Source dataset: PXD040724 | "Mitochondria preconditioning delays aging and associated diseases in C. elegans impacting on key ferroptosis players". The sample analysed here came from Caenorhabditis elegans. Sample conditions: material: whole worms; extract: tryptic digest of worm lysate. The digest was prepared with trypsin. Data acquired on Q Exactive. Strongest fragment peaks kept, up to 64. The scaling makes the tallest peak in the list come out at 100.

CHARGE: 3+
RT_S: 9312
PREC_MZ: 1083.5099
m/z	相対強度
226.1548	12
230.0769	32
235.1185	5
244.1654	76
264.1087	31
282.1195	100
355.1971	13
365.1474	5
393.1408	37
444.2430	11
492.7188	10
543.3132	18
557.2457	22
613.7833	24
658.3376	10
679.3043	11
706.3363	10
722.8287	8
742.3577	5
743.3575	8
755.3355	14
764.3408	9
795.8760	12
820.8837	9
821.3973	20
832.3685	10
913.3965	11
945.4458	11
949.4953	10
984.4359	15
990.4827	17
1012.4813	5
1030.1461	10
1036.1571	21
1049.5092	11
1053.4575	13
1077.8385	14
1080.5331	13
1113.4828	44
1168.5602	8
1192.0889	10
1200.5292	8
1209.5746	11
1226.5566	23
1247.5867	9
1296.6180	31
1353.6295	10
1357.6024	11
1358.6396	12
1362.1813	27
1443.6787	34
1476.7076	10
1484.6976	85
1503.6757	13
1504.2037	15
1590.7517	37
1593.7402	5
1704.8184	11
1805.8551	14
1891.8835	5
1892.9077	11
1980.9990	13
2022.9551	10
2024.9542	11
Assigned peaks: 282.1195 -> b3; 244.1654 -> y2; 1113.4828 -> b12; 1590.7517 -> y13; 1443.6787 -> y12; 264.1087 -> b3-H2O; 1296.6180 -> y11; 613.7833 -> b13^2+; 1226.5566 -> b13; 557.2457 -> b12^2+; 821.3973 -> y7; 543.3132 -> y5; 984.4359 -> b11; 755.3355 -> b8; 1805.8551 -> b18; 1077.8385 -> prec-NH3^3+; 355.1971 -> y3-H2O; 1080.5331 -> y9; 226.1548 -> y2-H2O; 795.8760 -> y13^2+; 913.3965 -> b10; 1357.6024 -> b14; 1209.5746 -> y10; 679.3043 -> b14^2+; 444.2430 -> y4; 949.4953 -> y8; 2022.9551 -> y17; 492.7188 -> b11^2+; 658.3376 -> y6; 1247.5867 -> y22^2+; 764.3408 -> b16-H2O^2+; 820.8837 -> b17-H2O^2+; 1168.5602 -> y20^2+; 722.8287 -> b15^2+; 1891.8835 -> y16; 235.1185 -> int. HP
ID: SGHPTSSTSAAEIMSTLFFSEMKYDVAEPK (prob. 0.99)
Mass error: +0.8 ppm; Share of listed intensity explained: 62%; Bond coverage: 19 of 29; Species: Caenorhabditis elegans; Residues whose order the peaks leave open: S1-H3, P4-T8, S9-A10, T16-L17, A27-E28, P29-K30